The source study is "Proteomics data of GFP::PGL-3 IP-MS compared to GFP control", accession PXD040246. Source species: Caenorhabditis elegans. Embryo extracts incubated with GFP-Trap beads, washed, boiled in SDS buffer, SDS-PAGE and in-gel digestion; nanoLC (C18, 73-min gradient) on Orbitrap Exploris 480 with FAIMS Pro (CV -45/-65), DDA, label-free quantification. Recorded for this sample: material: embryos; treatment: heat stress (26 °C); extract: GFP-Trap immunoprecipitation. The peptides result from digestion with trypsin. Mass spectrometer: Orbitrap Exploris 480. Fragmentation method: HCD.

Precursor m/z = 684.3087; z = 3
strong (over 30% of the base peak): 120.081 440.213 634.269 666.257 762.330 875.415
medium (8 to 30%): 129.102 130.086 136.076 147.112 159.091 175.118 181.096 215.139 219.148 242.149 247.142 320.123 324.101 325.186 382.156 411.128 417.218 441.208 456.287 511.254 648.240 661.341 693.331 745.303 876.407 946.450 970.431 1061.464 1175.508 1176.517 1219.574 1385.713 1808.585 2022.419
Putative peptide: YC[+57.0215]SPSAPLNDAIQGC[+57.0215]GANR - 99%
Modifications: carbamidomethylation on C2 and carbamidomethylation on C15
Calculated monoisotopic mass: 2049.8997 Da
Share of listed intensity explained: 63%
Protein match: BPTI/Kunitz inhibitor domain-containing protein (CELE_K10D3.4, Q21418)
Protein's organism: Caenorhabditis elegans
What each peak is:
* 175.118 = y1
* 417.218 = y4
* 634.269 = y6
* 762.330 = y7
* 875.415 = y8
* 946.450 = y9
* 1061.464 = y10
* 1175.508 = y11
* 693.331 = y13^2
* 324.101 = b2
* 411.128 = b3
* 666.257 = b6
* 1176.517 = b11
* 648.240 = b6-18
* 745.303 = b7-18
* 242.149 = int. IQ
* 325.186 = int. PLN
* 440.213 = int. PLND
* 136.076 = Y immonium